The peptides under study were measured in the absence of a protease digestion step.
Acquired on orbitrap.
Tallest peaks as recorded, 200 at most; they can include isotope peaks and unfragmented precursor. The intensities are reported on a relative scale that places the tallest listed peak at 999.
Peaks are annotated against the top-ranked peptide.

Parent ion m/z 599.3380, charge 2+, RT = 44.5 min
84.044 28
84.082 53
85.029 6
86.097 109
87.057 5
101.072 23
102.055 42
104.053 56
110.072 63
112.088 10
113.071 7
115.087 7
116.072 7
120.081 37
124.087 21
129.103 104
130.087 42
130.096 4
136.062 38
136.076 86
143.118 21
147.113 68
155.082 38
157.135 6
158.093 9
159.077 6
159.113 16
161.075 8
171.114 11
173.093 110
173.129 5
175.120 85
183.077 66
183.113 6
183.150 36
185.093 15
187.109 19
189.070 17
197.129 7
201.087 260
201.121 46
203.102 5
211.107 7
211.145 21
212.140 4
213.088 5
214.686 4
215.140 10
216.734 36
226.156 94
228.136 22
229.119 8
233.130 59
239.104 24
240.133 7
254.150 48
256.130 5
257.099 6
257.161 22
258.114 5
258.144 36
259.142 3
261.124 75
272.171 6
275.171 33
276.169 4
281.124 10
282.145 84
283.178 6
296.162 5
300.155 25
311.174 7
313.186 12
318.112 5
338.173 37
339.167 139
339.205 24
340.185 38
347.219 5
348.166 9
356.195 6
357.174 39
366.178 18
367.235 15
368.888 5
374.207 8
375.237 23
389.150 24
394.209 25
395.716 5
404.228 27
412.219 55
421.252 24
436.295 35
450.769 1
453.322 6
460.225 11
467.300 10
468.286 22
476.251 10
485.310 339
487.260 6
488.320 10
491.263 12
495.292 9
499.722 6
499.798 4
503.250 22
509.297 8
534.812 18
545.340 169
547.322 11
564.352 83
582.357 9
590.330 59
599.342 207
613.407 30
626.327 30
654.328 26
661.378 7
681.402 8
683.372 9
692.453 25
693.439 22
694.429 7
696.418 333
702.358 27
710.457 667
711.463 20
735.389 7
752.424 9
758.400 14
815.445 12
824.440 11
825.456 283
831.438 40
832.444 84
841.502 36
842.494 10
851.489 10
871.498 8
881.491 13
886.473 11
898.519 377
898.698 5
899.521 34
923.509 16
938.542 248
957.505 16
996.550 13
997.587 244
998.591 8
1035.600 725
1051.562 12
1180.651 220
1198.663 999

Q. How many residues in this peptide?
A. It has 11 residues.

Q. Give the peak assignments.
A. 147.113 -> y1 +K, 275.171 -> y2 +Q, 485.310 -> y4 +PL, 613.407 -> y5 +K, 710.457 -> y6 +P, 841.502 -> y7 +M, 421.252 -> y7²⁺, 898.519 -> y8 +G, 997.587 -> y9 +V, 534.812 -> y10²⁺ +A, 201.087 -> b2 +EA, 300.155 -> b3 +V, 357.174 -> b4 +G, 923.509 -> b9, 1051.562 -> b10 +Q, 129.103 -> y1-H2O, 130.087 -> y1-NH3, 257.161 -> y2-H2O, 258.144 -> y2-NH3, 467.300 -> y4-H2O, 468.286 -> y4-NH3, 347.219 -> y6-NH3²⁺, 881.491 -> y8-NH3, 183.077 -> b2-H2O, 282.145 -> b3-H2O, 339.167 -> b4-H2O, 102.055 -> a1, 173.093 -> a2, 590.330 -> precursor-H2O²⁺, 599.342 -> precursor²⁺, 228.136 -> internal AVG, 339.205 -> internal PLQ, 436.295 -> internal PKPL, 564.352 -> internal PKPLQ, 84.044 -> imm(E-H2O), 84.082 -> imm(K-NH3), 86.097 -> imm(L/I), 101.072 -> imm(Q), 104.053 -> imm(M), 711.463 -> y6 iso1, 899.521 -> y8 iso1, 998.591 -> y9 iso1

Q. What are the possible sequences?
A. EAVGMPKPLQK
Chance of being right: 99%

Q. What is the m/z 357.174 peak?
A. The ion observed at m/z 357.174 is b4. It represents the first 4 residues (EAVG), charge 1+.

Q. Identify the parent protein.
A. Rho guanine nucleotide exchange factor 40 (ARHGEF40, Q8TER5), residues 711 to 721.

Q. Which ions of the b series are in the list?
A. b2, b3, b4, b9 and b10.

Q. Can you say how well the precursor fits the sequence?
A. Theoretical m/z = 599.3366, thus error = +2.3 ppm.